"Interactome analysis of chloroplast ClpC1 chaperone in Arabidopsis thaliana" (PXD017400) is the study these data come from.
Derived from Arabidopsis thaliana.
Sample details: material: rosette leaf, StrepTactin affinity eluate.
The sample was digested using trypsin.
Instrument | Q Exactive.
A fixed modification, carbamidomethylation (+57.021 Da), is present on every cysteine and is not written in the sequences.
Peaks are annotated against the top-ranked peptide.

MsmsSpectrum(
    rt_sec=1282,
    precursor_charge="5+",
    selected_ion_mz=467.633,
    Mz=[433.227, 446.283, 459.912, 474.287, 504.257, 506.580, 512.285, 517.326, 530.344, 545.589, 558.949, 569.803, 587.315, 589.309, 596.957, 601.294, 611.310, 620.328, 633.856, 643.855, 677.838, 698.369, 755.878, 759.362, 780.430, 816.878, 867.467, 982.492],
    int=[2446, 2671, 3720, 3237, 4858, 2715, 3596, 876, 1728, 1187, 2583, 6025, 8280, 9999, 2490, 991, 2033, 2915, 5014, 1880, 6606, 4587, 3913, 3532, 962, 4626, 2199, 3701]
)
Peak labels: [(474.287, "b4"), (506.580, "y12+++"), (530.344, "y4"), (589.309, "b5"), (611.310, "y10-H2O++"), (620.328, "y10++"), (677.838, "y11++"), (759.362, "y12++"), (780.430, "y6"), (816.878, "y13++"), (867.467, "y7"), (982.492, "y8")]
ID: RIGFDLDYDEKDSSYNRIK
Match confidence: very high
PTMs: none; Elemental formula: C102H156N28O35; Calculated monoisotopic mass: 2333.1288 Da; Bonds covered: 10 of 18; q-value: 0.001